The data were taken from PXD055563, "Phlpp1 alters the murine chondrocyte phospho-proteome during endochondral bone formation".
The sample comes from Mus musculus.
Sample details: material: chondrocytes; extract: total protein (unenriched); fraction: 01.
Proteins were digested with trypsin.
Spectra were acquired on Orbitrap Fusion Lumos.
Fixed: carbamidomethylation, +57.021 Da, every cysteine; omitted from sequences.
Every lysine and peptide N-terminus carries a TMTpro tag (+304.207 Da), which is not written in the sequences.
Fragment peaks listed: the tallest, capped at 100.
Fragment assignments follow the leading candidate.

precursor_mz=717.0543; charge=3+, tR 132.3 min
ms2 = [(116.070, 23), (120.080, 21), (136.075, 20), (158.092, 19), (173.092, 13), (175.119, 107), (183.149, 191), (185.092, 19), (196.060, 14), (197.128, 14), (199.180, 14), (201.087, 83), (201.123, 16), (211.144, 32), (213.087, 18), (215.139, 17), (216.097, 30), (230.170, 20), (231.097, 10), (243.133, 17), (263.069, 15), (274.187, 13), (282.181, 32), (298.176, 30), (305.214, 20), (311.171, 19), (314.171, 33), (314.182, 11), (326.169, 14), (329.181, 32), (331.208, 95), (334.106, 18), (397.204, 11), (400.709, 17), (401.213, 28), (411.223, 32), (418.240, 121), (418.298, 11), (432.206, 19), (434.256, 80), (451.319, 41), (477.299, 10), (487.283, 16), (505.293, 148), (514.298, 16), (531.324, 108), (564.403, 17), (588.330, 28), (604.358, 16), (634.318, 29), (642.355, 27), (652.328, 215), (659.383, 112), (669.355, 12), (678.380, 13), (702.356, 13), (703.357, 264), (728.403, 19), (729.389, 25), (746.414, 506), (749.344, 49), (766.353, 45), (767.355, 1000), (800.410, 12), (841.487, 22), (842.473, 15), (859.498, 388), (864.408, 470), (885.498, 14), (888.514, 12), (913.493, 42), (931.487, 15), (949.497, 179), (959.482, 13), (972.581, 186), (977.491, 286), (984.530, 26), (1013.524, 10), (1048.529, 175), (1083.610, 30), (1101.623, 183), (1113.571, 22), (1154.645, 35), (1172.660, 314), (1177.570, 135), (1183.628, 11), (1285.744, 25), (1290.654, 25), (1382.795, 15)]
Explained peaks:
158.092  y1-NH3
173.092  internal-AE-CO
175.119  y1
183.149  internal-PI-CO
185.092  internal-DP-CO
201.087  internal-AE
201.123  internal-LS
211.144  internal-PI
213.087  internal-DP
215.139  internal-EL-CO
216.097  internal-SQ
243.133  internal-EL
263.069  internal-M[+15.9949]D
274.187  y2
282.181  internal-PIA
305.214  tag ion
311.171  internal-LSQ-H2O
314.171  internal-IAE
314.182  y3-NH3
326.169  internal-DPI
329.181  internal-LSQ
331.208  y3
334.106  internal-AM[+15.9949]D
397.204  internal-DPIA
401.213  y4-NH3
411.223  internal-PIAE
418.240  y4
434.256  b1
477.299  a2
487.283  b2-H2O
505.293  b2
514.298  y5-NH3
531.324  y5
588.330  b3-CH4SO
634.318  b3-H2O
642.355  y6-NH3
652.328  b3
659.383  y6
703.357  b4-CH4SO
728.403  y7-H2O
729.389  y7-NH3
746.414  y7
749.344  b4-H2O
767.355  b4
800.410  b5-CH4SO
841.487  y8-H2O
842.473  y8-NH3
859.498  y8
864.408  b5
913.493  b6-CH4SO
949.497  a6
959.482  b6-H2O
972.581  y9
977.491  b6
984.530  b7-CH4SO
1048.529  b7
1083.610  y10-H2O
1101.623  y10
1113.571  b8-CH4SO
1154.645  y11-H2O
1172.660  y11
1177.570  b8
1285.744  y12
1290.654  b9
1382.795  y13
Assignment: EAM[+15.9949]DPIAELLSQLSGVR [0.99]
Mods: oxidation on M3 | Chemical formula: C86[13C]7H158N22[15N]2O31S | Theoretical neutral mass: 2148.1421 Da | Precursor mass error: -0.5 ppm | Matched intensity: 94% | Bond coverage: 16 of 16 | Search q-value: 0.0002 | Species: Mus musculus | Observed mass: 2148.141 Da | Order not shown by the fragments: none